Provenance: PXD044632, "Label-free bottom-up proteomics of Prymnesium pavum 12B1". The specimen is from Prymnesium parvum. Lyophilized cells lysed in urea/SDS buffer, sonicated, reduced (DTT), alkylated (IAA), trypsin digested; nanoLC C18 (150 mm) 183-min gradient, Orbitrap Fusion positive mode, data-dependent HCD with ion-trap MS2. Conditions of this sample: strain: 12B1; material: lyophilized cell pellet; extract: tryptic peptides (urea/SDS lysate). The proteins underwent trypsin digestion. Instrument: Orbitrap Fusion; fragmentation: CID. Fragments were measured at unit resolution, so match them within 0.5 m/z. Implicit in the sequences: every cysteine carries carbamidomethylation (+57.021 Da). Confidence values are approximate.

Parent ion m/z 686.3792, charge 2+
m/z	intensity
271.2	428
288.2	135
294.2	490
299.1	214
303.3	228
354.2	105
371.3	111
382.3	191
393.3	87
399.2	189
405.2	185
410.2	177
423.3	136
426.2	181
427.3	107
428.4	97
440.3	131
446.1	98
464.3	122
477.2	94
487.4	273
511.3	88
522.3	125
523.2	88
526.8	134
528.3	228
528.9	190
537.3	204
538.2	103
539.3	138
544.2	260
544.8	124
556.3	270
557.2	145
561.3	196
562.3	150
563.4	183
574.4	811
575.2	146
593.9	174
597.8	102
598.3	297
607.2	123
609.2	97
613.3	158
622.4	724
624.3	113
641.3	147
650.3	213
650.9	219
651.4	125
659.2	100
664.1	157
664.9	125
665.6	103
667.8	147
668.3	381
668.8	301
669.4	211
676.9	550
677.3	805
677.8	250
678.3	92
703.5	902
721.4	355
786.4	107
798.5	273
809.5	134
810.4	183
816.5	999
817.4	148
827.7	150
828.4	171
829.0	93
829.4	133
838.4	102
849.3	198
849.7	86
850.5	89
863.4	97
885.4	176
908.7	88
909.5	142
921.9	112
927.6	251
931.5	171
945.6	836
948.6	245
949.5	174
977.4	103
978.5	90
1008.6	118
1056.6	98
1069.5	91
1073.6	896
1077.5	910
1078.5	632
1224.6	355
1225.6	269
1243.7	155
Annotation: {"303.3": "y2 +RK", "487.4": "y4 +AI", "574.4": "y5 +S", "703.5": "y6 +E", "816.5": "y7 +I", "945.6": "y8 +E", "1073.6": "y9 +Q", "537.3": "y9(2+)", "593.9": "y10(2+) +I", "1243.7": "y11 +G", "622.4": "y11(2+)", "650.9": "y12(2+) +G", "299.1": "b4", "427.3": "b5 +Q", "556.3": "b6 +E", "885.4": "b9 +IES", "1069.5": "b11 +AI", "927.6": "y8-18", "1056.6": "y9-17", "410.2": "b5-17", "539.3": "b6-17", "271.2": "a4", "798.5": "b8 or y7-18", "677.3": "prec-18(2+)", "575.2": "y5 isotope", "817.4": "y7 isotope"}
First choice: AGGIQEIESAIRK
ID confidence: high
Theoretical neutral mass: 1370.7518 Da
Mass error: -5.8 ppm
Bonds covered: 10 of 12
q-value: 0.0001
Source protein: Glutamine synthetase (AB1Y20_018970, A0AB34JR10)
Taxon: Prymnesium parvum
Observed mass: 1370.744 Da
Order not fixed by the main ion series: A10-I11, R12-K13